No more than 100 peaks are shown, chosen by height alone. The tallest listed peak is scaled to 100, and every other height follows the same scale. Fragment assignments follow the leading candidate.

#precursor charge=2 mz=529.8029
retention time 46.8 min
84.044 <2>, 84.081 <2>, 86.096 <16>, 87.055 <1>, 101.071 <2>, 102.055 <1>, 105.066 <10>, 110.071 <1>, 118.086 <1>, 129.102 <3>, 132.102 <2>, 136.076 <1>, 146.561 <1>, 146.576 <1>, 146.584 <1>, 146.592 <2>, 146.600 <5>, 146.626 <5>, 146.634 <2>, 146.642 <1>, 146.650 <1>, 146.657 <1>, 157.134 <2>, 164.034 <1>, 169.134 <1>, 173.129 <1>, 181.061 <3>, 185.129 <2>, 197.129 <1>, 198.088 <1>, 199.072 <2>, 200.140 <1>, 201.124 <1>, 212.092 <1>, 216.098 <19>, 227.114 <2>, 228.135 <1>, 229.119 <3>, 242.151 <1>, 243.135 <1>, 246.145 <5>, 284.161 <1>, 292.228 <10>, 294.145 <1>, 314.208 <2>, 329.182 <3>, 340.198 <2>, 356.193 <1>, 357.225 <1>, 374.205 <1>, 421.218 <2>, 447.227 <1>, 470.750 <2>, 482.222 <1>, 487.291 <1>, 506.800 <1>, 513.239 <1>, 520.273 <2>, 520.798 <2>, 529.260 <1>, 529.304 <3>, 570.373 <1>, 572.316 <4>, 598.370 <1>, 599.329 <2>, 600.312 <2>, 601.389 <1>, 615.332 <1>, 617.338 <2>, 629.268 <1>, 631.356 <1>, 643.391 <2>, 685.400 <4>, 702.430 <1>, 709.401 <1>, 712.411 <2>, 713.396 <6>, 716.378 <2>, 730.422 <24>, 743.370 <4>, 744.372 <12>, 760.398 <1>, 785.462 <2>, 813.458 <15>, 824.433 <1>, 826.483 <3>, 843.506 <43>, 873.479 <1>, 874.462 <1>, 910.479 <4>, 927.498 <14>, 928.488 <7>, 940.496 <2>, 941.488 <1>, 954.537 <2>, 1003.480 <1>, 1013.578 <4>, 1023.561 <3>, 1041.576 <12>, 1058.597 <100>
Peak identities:
| m/z | ion |
|---|---|
| 132.102 | y1 +I |
| 246.145 | y2 +N |
| 374.205 | y3 +Q |
| 487.291 | y4 +L |
| 643.391 | y5 +R |
| 730.422 | y6 +S |
| 843.506 | y7 +I |
| 216.098 | b2 +SQ |
| 329.182 | b3 +I |
| 572.316 | b5 +SR |
| 685.400 | b6 +L |
| 813.458 | b7 +Q |
| 927.498 | b8 +N |
| 228.135 | y2-H2O |
| 229.119 | y2-NH3 |
| 356.193 | y3-H2O |
| 712.411 | y6-H2O |
| 713.396 | y6-NH3 |
| 826.483 | y7-NH3 |
| 954.537 | y8-NH3 |
| 198.088 | b2-H2O |
| 199.072 | b2-NH3 |
| 910.479 | b8-NH3 |
| 785.462 | a7 |
| 520.798 | prec-H2O^2 |
| 1058.597 | prec |
| 173.129 | IS-CO internal |
| 201.124 | IS internal |
| 242.151 | QI internal |
| 357.225 | ISR internal |
| 84.044 | Q-NH3 immonium |
| 86.096 | L/I immonium |
| 87.055 | N immonium |
| 101.071 | Q immonium |
Rank 1: SQISRLQNI - almost certain
Chemical formula: C44H79N15O15; Calculated mass: 1057.5880 Da; Mass error: +3.1 ppm; From protein: Laminin subunit gamma-1 (LAMC1, P11047); Organism: Homo sapiens; Precursor neutral mass: 1057.591 Da; Order not shown by the fragments: S1-Q2

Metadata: Organism of origin: Homo sapiens. Experimental condition: run type: fraction series; strain: SK-N-MC expressing HLA-A*02:01; material: cells; health: Ewing sarcoma; treatment: untreated; extract: HLA class I peptides (bb7.2 immunoprecipitation); fraction: 7. Enzyme field: none; sample not digested. Measurements were performed with Orbitrap Fusion as the instrument.